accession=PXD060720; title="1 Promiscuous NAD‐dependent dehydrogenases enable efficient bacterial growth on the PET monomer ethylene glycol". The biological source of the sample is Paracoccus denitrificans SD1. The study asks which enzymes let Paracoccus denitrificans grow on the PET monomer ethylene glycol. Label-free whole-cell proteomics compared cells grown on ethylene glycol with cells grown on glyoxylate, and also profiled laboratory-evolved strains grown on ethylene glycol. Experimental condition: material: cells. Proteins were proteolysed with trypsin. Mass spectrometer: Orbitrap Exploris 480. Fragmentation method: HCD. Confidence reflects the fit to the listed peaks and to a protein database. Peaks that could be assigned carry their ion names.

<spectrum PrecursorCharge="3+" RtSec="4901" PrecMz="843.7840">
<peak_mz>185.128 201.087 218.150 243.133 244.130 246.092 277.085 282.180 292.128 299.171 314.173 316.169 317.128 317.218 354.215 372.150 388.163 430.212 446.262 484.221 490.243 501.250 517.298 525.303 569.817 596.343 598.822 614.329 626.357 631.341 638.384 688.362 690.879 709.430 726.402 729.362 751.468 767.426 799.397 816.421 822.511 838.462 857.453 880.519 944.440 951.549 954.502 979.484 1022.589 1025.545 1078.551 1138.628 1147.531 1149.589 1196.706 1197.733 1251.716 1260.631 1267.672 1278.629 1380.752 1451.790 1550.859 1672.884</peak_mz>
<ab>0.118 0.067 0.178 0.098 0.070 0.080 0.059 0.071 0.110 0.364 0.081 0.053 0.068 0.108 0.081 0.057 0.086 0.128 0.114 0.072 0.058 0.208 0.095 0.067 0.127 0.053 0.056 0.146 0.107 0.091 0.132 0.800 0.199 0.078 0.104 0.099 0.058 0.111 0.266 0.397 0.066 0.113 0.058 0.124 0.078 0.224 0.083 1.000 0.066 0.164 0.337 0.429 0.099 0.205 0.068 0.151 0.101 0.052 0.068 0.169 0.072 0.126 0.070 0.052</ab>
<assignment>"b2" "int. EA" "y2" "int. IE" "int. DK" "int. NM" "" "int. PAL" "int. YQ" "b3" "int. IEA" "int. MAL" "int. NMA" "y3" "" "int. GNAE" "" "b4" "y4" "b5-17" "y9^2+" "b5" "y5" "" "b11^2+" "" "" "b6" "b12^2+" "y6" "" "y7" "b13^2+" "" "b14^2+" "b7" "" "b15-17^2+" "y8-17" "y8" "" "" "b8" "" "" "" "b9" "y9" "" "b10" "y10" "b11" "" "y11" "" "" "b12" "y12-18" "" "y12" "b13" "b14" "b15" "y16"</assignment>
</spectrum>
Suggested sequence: ALNMALDKPALIEAVYQGNAEVAK
Estimated probability: 99%
Molecular formula: C112H185N29O35S | Calculated mass: 2528.3309 Da | Precursor error: -0.3 ppm | Matched intensity: 81% | Bond coverage: 21 of 23 | Protein: Extracellular solute-binding protein, family 5 (Pden_1671, A1B2M4) | Order not fixed by the main ion series: A1-L2, A23-K24